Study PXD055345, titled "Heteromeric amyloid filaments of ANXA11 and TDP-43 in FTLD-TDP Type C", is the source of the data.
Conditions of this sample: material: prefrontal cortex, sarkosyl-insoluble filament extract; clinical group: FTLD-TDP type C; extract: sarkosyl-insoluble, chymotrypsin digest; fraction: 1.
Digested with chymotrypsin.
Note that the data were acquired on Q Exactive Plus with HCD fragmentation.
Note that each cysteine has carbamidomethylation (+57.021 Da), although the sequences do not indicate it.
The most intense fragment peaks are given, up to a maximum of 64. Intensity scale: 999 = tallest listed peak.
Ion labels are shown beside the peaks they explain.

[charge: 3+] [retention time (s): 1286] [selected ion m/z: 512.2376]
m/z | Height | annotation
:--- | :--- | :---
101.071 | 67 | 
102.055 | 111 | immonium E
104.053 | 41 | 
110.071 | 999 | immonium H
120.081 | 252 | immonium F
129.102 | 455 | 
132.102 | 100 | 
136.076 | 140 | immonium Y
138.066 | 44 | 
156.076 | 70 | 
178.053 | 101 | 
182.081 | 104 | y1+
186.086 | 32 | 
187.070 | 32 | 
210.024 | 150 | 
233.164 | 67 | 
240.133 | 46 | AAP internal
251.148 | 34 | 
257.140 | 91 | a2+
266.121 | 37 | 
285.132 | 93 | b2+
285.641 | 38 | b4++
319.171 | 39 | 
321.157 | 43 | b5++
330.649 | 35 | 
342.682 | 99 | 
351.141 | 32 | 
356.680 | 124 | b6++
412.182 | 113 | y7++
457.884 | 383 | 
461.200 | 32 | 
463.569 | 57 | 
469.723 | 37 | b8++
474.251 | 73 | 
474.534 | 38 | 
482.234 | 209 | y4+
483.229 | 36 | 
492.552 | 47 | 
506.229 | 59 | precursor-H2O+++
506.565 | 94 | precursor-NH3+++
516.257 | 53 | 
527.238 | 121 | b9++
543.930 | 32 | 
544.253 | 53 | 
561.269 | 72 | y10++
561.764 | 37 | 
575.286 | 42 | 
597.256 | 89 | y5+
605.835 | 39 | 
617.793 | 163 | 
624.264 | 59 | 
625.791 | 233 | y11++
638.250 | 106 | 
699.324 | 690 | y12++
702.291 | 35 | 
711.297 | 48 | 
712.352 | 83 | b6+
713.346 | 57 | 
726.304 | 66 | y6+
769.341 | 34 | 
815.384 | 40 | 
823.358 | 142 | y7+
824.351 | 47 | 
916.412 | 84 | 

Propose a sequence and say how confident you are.
HFERAAPEDSGRY (confidence 0.99)

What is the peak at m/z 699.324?
What appears at m/z 699.324 is y12++, namely the last 12 residues (FERAAPEDSGRY), charge 2+.